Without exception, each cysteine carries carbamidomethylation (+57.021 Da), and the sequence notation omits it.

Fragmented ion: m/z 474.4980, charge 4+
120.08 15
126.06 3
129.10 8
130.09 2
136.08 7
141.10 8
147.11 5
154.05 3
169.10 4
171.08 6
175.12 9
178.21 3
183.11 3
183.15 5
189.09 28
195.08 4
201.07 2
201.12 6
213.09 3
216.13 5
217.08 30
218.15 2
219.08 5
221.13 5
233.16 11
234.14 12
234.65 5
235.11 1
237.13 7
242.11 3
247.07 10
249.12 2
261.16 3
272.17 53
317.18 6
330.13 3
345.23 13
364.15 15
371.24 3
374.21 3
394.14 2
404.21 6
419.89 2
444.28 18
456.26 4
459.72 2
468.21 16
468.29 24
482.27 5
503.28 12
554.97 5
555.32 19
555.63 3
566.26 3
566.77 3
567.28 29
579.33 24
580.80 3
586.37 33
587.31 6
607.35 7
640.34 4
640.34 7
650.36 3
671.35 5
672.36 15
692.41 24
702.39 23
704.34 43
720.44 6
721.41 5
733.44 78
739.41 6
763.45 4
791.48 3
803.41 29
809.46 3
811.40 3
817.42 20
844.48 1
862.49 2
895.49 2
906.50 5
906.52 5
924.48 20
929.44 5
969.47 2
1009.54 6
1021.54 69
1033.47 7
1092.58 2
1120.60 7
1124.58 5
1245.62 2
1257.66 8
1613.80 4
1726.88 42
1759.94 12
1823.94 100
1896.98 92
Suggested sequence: APIRPDLVN(deam)DVHVSM(ox)SK, secure
PTMs: deamidation on N9 and oxidation on M15
Elemental formula: C81H135N23O27S
Mass error: +0.6 ppm
Precursor neutral mass: 1893.963 Da
Annotation: {"129.10": "y1-H2O+", "130.09": "y1-NH3+", "141.10": "a2+", "147.11": "y1+", "169.10": "b2+", "216.13": "y2-H2O+", "234.14": "y2+", "317.18": "y3-CH4SO+", "330.13": "internal VN(deam)D", "364.15": "y3-NH3+", "404.21": "y4-CH4SO+", "459.72": "y8++", "468.21": "y4+", "482.27": "internal IRPD", "503.28": "y5-CH4SO+", "566.77": "y10++", "567.28": "y5+", "579.33": "internal PIRPD", "640.34": "y6-CH4SO+", "650.36": "b6+", "692.41": "internal PIRPDL", "704.34": "y6+", "739.41": "y7-CH4SO+", "763.45": "b7+", "803.41": "y7+", "1033.47": "y9+", "1092.58": "b10+", "1245.62": "y11+", "1613.80": "y14+", "1726.88": "y15+", "1759.94": "y16-CH4SO+", "1823.94": "y16+"}

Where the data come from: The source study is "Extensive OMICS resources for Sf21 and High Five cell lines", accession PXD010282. Species listed for the study: Spodoptera frugiperda and Trichoplusia ni. Sample conditions: strain: High Five; material: cells; extract: tryptic peptides, high pH reversed-phase prefractionated; method: MaxQuant Andromeda peak list, HCD FTMS. Digestion of the proteins employed trypsin. Fragment peaks have been charge-reduced to 1+ wherever their charge could be determined.